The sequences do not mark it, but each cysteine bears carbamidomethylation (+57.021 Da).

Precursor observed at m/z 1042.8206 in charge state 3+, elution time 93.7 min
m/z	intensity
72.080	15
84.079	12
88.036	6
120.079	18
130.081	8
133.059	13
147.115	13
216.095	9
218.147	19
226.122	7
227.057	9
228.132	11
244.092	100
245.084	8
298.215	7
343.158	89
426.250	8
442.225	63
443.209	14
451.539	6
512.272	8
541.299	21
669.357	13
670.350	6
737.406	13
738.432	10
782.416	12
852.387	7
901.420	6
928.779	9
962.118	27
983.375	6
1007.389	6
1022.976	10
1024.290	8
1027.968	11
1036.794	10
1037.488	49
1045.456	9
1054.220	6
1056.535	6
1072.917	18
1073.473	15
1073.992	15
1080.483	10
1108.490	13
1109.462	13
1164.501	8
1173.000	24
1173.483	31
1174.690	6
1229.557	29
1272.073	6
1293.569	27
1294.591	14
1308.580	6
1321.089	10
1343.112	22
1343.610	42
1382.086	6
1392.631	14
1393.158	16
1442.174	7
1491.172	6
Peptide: DQVVVQIEAPGLEGTVGAQDDETPQFFAK + a calcium ion in place of two protons (+37.947 Da) (site open)
Conf.: weak
Runners-up: n/a
Precursor neutral mass: 3125.440 Da
What each peak is: 244.092 b2, 343.158 b3, 442.225 b4, 1343.610 y25²⁺ iso1, 1229.557 y23²⁺, 1293.569 y24²⁺, 1173.000 y22²⁺, 1343.112 y25²⁺, 541.299 b5, 218.147 y2, 120.079 immonium F, 72.080 immonium V, 1392.631 y26²⁺, 1108.490 y21²⁺, 669.357 b6, 737.406 y6, 147.115 y1, 84.079 immonium K-NH3, 228.132 int QV, 1036.794 precursor-H2O³⁺, 216.095 a2, 1164.501 y22-NH3²⁺, 1442.174 y27²⁺, 1308.580 y11-NH3

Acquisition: Sample species: Haloferax mediterranei ATCC 33500. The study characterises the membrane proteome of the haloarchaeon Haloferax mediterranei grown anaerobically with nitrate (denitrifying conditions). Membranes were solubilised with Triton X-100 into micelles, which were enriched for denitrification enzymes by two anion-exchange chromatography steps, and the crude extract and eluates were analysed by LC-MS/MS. Sample details: strain: R-4 (ATCC 33500); material: membrane fraction (detergent micelles); genotype: wild type; treatment: anaerobic with 50 mM nitrate (denitrifying); time: 6 days anaerobic incubation; medium: 20% salt water with 0.5% yeast extract; extract: Triton X-100 solubilised membrane proteins; method: reversed-phase peptide LC, positive ESI QTOF, Auto MS/MS. Proteins were subjected to digestion with trypsin. Frag. method: CID.